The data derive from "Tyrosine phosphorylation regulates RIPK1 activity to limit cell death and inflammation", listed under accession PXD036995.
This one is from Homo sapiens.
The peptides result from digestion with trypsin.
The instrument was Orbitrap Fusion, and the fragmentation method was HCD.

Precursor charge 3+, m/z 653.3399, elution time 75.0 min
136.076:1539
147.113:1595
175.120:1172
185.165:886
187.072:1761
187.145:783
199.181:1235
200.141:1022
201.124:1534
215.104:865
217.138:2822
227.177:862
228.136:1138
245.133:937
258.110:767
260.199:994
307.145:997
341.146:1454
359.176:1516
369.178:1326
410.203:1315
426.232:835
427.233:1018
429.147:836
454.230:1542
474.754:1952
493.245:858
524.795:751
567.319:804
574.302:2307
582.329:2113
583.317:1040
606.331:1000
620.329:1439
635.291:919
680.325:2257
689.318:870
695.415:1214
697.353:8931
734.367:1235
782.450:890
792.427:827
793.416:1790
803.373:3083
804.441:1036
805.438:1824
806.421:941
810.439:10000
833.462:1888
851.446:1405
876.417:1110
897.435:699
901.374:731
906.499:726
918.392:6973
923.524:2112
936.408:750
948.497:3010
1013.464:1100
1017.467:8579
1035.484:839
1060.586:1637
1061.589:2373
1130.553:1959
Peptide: QLAGGPC[Carbamidomethyl]VGGLPPYATFPR - 0.90
Theoretical neutral mass: 1956.9880 Da | Precursor mass error: +5.0 ppm | Share of listed intensity explained: 15% | Taxon: Homo sapiens | Observed mass: 1956.998 Da | Order not fixed by the main ion series: Q1-G5, P6-G10, P13-P18
Marked peaks: 948.497 -> y8, 1061.589 -> y9, 574.302 -> y5-17, 474.754 -> y8^2+, 136.076 -> imm(Y), 851.446 -> y7, 410.203 -> b5-17, 175.120 -> y1, 427.233 -> b5, 426.232 -> y7^2+, 897.435 -> b10